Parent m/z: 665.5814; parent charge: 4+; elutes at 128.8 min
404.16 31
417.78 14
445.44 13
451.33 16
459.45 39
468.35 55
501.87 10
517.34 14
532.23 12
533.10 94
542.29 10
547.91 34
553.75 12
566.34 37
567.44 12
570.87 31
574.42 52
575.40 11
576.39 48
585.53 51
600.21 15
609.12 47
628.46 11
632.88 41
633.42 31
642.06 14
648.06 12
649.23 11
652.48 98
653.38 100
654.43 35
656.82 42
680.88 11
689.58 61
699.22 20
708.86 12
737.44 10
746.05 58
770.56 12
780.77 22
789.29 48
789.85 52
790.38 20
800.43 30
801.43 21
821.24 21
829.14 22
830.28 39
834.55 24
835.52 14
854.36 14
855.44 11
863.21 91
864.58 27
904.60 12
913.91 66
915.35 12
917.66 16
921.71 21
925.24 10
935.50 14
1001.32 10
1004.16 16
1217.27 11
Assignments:
  451.33 y3
  566.34 y4
  653.38 y5
  800.43 y6
  609.12 y10^2+
  689.58 y11^2+
  746.05 y12^2+
  789.29 y13^2+
  863.21 y14^2+
  517.34 b2
  574.42 b3
  834.55 b5
  935.50 b6
  830.28 b12^2+
  1004.16 b15^2+
  904.60 y15-18^2+
  917.66 b6-18
  770.56 b11-18^2+
  864.58 b13-18^2+
  921.71 b14-18^2+
  567.44 y4 M+1
  575.40 b3 M+1
  654.43 y5 M+1
  835.52 b5 M+1
Proposed sequence: [+304.2071]-VLGPYTFSIC[+57.0215]DTSNFSDYIR (confidence 0.99)
Modified residues: a TMTpro tag on the N-terminus and carbamidomethylation on C10
Formula: C114[13C]7H180N26[15N]2O37S
Monoisotopic mass: 2658.2960 Da
Mass error: +0.2 ppm
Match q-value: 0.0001
Source protein: Ubiquitin-like modifier-activating enzyme 1 (Uba1, Q02053)
Protein's organism: Mus musculus
Measured neutral mass: 2658.296 Da
Residues the ladder does not order: V1-L2, P4-Y5, D11-T12, S13-N14, Y18-R20

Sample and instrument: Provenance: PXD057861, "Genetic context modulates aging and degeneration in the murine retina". The sample originates from Mus musculus. Conditions of this sample: material: retina; mixed conditions: nine mouse strains at 4, 12 and 18 months, both sexes, plus pooled carrier channel. Peptides were generated by digestion with trypsin. Instrument = Orbitrap Eclipse; fragmentation = CID. MS2 resolution: low (0.5 m/z tolerance).